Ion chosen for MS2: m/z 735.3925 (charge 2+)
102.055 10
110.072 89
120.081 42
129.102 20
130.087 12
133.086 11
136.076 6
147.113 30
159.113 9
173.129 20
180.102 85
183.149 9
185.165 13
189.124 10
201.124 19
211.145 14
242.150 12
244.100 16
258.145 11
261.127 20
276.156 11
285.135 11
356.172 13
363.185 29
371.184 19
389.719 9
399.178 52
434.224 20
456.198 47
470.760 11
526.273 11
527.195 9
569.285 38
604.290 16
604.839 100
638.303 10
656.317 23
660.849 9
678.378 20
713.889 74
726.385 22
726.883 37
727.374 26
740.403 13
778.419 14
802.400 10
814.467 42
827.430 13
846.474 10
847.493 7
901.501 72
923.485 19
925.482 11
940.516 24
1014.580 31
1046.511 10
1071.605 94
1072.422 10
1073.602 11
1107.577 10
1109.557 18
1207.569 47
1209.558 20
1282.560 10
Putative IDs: {"[Carbamyl]-AFHGISPGLLASEK": "high, 99%"}
Calculated monoisotopic mass: 1468.7674 Da | Intensity explained: 61% | Bond coverage: 11 of 13
Peak identities:
m/z 102.055: imm(E)
m/z 110.072: imm(H)
m/z 120.081: imm(F)
m/z 129.102: y1-H2O
m/z 130.087: y1-NH3
m/z 147.113: y1
m/z 173.129: IS-CO internal
m/z 201.124: IS internal
m/z 258.145: y2-H2O
m/z 276.156: y2
m/z 285.135: FH internal
m/z 363.185: y3
m/z 371.184: a3
m/z 399.178: b3
m/z 434.224: y4
m/z 456.198: b4
m/z 569.285: b5
m/z 604.839: y12++
m/z 638.303: b6-H2O
m/z 656.317: b6
m/z 678.378: y13++
m/z 726.385: p-H2O++
m/z 726.883: p-NH3++
m/z 814.467: y8
m/z 901.501: y9
m/z 923.485: b9
m/z 1014.580: y10
m/z 1071.605: y11

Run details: The origin of the sample is Homo sapiens. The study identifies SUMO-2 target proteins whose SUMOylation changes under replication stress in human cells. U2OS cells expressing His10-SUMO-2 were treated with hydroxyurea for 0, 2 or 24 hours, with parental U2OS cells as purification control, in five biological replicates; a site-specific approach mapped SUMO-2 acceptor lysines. Experimental condition: strain: U2OS; treatment: hydroxyurea; time: 24 h; extract: His10-SUMO-2 conjugate purification (denaturing). Digestion protease: trypsin. How were the ions fragmented? By HCD.